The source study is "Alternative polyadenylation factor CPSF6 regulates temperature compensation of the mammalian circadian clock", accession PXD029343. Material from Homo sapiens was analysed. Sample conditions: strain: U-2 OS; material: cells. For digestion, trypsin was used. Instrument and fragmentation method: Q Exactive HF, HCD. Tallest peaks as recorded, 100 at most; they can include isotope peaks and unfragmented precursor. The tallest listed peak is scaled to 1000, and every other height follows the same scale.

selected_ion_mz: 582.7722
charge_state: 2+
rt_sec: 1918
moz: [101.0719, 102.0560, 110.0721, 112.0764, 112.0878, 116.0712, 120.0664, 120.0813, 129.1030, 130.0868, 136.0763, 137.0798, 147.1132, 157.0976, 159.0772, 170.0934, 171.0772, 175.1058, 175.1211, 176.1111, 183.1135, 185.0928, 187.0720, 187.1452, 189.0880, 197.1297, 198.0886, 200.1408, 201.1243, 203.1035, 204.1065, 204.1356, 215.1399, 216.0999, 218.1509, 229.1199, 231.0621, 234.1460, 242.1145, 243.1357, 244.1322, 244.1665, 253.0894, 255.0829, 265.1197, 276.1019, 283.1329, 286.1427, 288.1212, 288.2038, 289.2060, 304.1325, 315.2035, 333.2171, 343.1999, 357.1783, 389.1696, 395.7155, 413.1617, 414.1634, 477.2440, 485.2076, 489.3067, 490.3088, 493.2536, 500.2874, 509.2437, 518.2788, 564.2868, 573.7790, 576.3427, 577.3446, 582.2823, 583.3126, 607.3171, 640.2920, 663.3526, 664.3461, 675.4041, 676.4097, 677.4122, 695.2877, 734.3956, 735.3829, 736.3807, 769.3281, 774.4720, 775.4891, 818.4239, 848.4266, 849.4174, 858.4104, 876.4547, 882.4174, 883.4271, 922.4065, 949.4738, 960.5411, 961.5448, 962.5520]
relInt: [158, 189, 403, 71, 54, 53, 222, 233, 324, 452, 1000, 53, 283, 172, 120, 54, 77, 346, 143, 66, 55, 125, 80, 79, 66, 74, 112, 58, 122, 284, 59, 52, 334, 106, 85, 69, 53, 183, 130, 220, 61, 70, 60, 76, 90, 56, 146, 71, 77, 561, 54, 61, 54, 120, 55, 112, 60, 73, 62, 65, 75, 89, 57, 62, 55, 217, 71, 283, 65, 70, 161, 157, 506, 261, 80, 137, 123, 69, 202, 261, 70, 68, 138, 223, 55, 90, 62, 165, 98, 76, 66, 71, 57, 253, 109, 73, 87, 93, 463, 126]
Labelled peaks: 120.0664 -> y1 +T | 283.1329 -> y2 +Y | 695.2877 -> y6 | 922.4065 -> y8 +NL | 243.1357 -> b2 +LE | 357.1783 -> b3 +N | 607.3171 -> b5 +LH | 664.3461 -> b6 +G | 735.3829 -> b7 +A | 882.4174 -> b8 +M(ox) | 102.0560 -> y1-H2O | 265.1197 -> y2-H2O | 858.4104 -> y8-CH4SO | 818.4239 -> b8-CH4SO | 215.1399 -> a2 | 276.1019 -> internal-GAM(ox) | 413.1617 -> internal-HGAM(ox) | 110.0721 -> imm H | 136.0763 -> imm Y | 137.0798 -> imm Y iso1 | 736.3807 -> b7 iso1 | 883.4271 -> b8 iso1
Ranked matches:
* LENLHGAM(ox)YT (prob. 99%)
Elemental formula: C50H77N13O17S
Monoisotopic mass: 1163.5281 Da
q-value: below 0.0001
Taxon: Homo sapiens